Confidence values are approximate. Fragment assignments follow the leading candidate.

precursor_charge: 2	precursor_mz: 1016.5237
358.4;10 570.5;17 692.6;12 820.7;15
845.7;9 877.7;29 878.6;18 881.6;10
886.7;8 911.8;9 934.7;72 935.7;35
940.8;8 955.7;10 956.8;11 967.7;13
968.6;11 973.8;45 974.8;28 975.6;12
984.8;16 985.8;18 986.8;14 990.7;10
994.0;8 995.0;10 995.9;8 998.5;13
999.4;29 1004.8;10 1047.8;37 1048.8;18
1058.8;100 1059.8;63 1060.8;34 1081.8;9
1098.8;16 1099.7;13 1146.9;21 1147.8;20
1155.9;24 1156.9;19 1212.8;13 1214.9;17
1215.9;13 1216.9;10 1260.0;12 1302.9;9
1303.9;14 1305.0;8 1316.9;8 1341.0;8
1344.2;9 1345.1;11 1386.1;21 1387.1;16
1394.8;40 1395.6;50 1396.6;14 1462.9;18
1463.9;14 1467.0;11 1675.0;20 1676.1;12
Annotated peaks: 692.6 = y6, 820.7 = y8, 877.7 = y9, 878.6 = y9 iso1, 886.7 = b8, 934.7 = y10, 935.7 = y10 iso1, 967.7 = b9-H2O, 985.8 = b9, 986.8 = b9 iso1, 1047.8 = y11, 1048.8 = y11 iso1, 1081.8 = b10-NH3, 1098.8 = b10, 1099.7 = b10 iso1, 1146.9 = y12, 1155.9 = b11, 1156.9 = b11 iso1, 1212.8 = b12, 1260.0 = y13, 1341.0 = b14
Candidates:
#1 NTIEDEAIVLGGGAFEVAAR: very likely
Error: +2.7 ppm; Cleavages seen: 7 of 19; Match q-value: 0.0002

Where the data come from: The biological source of the sample is Selaginella moellendorffii. Experimental condition: run type: fraction series; material: green tissue; extract: native protein extract, size exclusion chromatography; fraction: SEC fraction 04. The protease here was trypsin. Measurements were performed with Orbitrap Fusion Lumos as the instrument. Fragment masses are of low resolution, good to about 0.5 m/z.